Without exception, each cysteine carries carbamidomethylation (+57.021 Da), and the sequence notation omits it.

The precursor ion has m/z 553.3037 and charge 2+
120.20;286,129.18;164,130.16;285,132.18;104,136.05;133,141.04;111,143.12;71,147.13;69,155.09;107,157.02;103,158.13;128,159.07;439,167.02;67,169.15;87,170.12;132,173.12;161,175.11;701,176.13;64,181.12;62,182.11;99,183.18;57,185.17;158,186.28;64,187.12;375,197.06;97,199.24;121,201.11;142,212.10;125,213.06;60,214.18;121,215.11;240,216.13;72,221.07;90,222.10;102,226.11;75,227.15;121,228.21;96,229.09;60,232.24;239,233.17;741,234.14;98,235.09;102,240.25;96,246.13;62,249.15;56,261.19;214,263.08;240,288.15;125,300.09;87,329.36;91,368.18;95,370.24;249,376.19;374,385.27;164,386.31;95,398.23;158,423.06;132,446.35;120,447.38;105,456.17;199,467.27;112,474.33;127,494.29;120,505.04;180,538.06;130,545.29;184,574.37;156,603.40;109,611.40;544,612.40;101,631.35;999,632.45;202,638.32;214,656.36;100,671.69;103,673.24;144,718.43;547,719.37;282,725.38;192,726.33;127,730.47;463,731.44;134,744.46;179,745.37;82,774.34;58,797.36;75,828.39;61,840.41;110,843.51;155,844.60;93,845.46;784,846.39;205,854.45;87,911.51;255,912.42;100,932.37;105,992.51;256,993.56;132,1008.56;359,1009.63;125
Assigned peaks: 175.11 y1, 288.15 y2, 446.35 y4, 574.37 y6, 631.35 y7, 730.47 y8, 845.46 y9, 992.51 y10, 261.19 b2, 376.19 b3, 158.13 y1-17, 828.39 y9-17, 233.17 a2, 120.20 immonium F, 632.45 y7 M+1, 731.44 y8 M+1, 846.39 y9 M+1, 993.56 y10 M+1
Matches: {"IFDVGGASAIR": 0.99}
PTMs: none; Calculated monoisotopic mass: 1104.5928 Da; Error: +0.1 ppm; Explained intensity: 34%; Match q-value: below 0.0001; Source protein: Acyl-CoA dehydrogenase (MSMEI_3175, I7FLM8); Organism: Mycolicibacterium smegmatis; Precursor neutral mass: 1104.593 Da; Residues whose order the peaks leave open: G6-A7, S8-A9

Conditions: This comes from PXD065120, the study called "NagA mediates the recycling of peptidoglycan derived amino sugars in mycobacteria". The sample material stems from Mycolicibacterium smegmatis. Conditions of this sample: material: whole cells; medium: Middlebrook 7H9; time: mid-exponential phase (OD600 0.8); genotype: wild type. Protease: trypsin. Mass spectrometer: Orbitrap Fusion. Low-resolution MS/MS; allow 0.5 m/z on fragment masses.